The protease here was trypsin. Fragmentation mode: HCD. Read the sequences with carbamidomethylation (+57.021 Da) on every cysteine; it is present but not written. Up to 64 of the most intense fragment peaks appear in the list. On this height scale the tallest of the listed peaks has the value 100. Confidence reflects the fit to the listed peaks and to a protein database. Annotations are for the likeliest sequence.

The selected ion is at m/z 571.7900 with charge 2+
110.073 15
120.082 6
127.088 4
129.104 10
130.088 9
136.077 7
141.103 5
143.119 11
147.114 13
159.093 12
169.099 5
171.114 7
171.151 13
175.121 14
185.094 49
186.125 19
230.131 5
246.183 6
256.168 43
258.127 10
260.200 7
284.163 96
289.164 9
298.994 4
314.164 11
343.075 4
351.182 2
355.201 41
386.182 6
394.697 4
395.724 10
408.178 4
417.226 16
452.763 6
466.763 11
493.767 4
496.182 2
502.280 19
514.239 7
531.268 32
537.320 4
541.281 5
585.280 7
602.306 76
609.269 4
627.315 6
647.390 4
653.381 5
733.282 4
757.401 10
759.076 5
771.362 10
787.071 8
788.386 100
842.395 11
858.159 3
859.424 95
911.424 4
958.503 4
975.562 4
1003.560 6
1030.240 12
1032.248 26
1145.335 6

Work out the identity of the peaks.
175.121 is y1; 289.164 is y2; 417.226 is y3; 531.268 is y4; 602.306 is y5; 788.386 is y6; 394.697 is y6²⁺; 859.424 is y7; 958.503 is y8; 185.094 is b2; 284.163 is b3; 355.201 is b4; 541.281 is b5; 514.239 is y4-NH3; 585.280 is y5-NH3; 771.362 is y6-NH3; 386.182 is y6-NH3²⁺; 842.395 is y7-NH3; 256.168 is a3; 143.119 is int AV-CO; 171.114 is int AV; 230.131 is int AW-CO; 258.127 is int AW; 159.093 is imm. W

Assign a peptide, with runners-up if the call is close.
(ac)-AAVAWANQNR [99%]

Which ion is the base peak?
The peak at m/z 788.386 is y6: the last 6 residues (WANQNR), charge 1+.

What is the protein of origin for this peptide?
Enhancer of mRNA-decapping protein 3 (EDC3, Q96F86), residues 427 to 436.